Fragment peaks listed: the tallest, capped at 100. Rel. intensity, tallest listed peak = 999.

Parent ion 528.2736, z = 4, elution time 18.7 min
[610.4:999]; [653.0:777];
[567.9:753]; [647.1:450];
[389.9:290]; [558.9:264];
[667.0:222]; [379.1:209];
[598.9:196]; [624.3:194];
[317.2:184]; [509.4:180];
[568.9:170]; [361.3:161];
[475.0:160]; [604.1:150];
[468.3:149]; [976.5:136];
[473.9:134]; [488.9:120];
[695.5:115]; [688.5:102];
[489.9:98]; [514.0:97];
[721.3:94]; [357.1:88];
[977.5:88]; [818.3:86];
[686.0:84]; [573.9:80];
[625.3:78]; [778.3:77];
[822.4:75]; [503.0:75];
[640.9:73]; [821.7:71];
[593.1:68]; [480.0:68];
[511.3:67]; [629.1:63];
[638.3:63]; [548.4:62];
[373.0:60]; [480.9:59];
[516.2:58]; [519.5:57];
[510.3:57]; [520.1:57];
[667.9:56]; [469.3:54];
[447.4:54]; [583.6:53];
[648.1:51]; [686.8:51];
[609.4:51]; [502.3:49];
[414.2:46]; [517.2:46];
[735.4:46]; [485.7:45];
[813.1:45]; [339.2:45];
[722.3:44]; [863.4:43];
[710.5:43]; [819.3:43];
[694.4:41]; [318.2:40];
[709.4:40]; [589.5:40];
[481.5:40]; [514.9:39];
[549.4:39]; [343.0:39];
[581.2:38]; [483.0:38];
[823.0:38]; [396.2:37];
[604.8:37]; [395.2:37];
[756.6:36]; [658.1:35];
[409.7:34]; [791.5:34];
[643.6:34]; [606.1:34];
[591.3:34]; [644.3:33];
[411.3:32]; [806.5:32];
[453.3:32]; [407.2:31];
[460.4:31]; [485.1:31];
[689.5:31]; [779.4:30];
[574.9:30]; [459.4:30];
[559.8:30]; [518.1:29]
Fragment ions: y3 +P(ox)GK = 317.2, y6 +P(ox)GH = 624.3, y7 +P = 721.3, y7++ = 361.3, y8++ +G = 389.9, y12++ = 567.9, y12+++ = 379.1, y14++ +GL = 653.0, y15++ +A = 688.5, y20+++ = 610.4, b5 = 468.3, b9 = 806.5, b11 +GL = 976.5, b11++ = 488.9, b15++ = 667.0, b16++ +G = 695.5, b20+++ = 598.9, y12-H2O++ = 558.9, b5 isotope = 469.3, y6 isotope = 625.3, y7 isotope = 722.3, b11 isotope = 977.5
Proposed sequence: GPQGKPGLAGLP(ox)GADGPP(ox)GHP(ox)GK (likely)

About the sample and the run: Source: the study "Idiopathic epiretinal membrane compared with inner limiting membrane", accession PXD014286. Derived from Homo sapiens. Sample details: material: epiretinal membrane; clinical group: idiopathic epiretinal membrane. Cleavage enzyme: trypsin. Spectra from Orbitrap Fusion, fragmentation method CID. The fragment scans are low resolution (about ±0.5 m/z).